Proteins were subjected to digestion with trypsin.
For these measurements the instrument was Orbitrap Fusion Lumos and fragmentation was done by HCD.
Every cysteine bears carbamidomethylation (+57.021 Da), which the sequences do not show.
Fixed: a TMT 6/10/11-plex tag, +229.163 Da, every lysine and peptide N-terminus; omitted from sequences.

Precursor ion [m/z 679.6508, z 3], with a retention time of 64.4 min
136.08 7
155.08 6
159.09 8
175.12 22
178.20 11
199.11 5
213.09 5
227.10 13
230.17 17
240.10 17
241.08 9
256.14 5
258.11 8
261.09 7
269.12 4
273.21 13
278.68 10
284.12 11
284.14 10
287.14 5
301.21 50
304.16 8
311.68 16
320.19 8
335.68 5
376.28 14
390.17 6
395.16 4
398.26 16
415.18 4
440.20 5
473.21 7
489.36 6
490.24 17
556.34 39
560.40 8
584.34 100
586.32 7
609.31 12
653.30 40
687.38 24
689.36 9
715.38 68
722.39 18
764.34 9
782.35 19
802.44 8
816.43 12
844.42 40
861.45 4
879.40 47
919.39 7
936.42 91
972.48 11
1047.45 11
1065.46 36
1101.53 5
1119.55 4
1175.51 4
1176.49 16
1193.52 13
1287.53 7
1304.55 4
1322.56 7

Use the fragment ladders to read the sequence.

Precursor m/z = 679.6508, charge = 3+, neutral mass = 2035.931 Da.

The y ladder begins at 19.018 (water plus a proton) and is read from the C-terminus:
y1 175.12: +156.10 = R
y2 304.16: +129.04 = E
y3 490.24: +186.08 = W
y4 653.30: +163.06 = Y
y5 782.35: +129.05 = E
y6 879.40: +97.05 = P
y7 936.42: +57.02 = G
y8 1065.46: +129.04 = E
y9 1193.52: +128.06 = Q
y10 1322.56: +129.04 = E
Remaining mass between the last y ion and MH+: 714.38 = a gap that this step does not resolve

Here is the b series, read from the N-terminus and starting from a proton (1.007):
b1 301.21: +300.20 = A with the terminal +229.16
b2 398.26: +97.05 = P
b3 584.34: +186.08 = W
b4 715.38: +131.04 = M
b5 844.42: +129.04 = E
b6 972.48: +128.06 = Q
b7 1101.53: +129.05 = E

Answer: the peptide is APWMEQEGPEYWER, with calculated mass 2035.930 Da.

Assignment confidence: confident
Fragment annotation: 136.08 is Y immonium, 155.08 is int GP, 159.09 is W immonium, 175.12 is y1, 199.11 is int PE-CO, 227.10 is int PE, 230.17 is cleaved tag, 240.10 is int EQ-H2O, 256.14 is int PW-CO, 258.11 is int EQ, 261.09 is int ME, 273.21 is a1, 284.12 is int EGP, 284.14 is int PW, 287.14 is y2-NH3, 301.21 is b1, 304.16 is y2, 390.17 is int PEY, 398.26 is b2, 415.18 is int PWM, 440.20 is y6²⁺, 473.21 is y3-NH3, 490.24 is y3, 556.34 is a3, 584.34 is b3, 653.30 is y4, 687.38 is a4, 715.38 is b4, 764.34 is y5-H2O, 782.35 is y5, 816.43 is a5, 844.42 is b5, 879.40 is y6, 919.39 is y7-NH3, 936.42 is y7, 972.48 is b6, 1047.45 is y8-H2O, 1065.46 is y8, 1101.53 is b7, 1175.51 is y9-H2O, 1176.49 is y9-NH3, 1193.52 is y9, 1304.55 is y10-H2O, 1322.56 is y10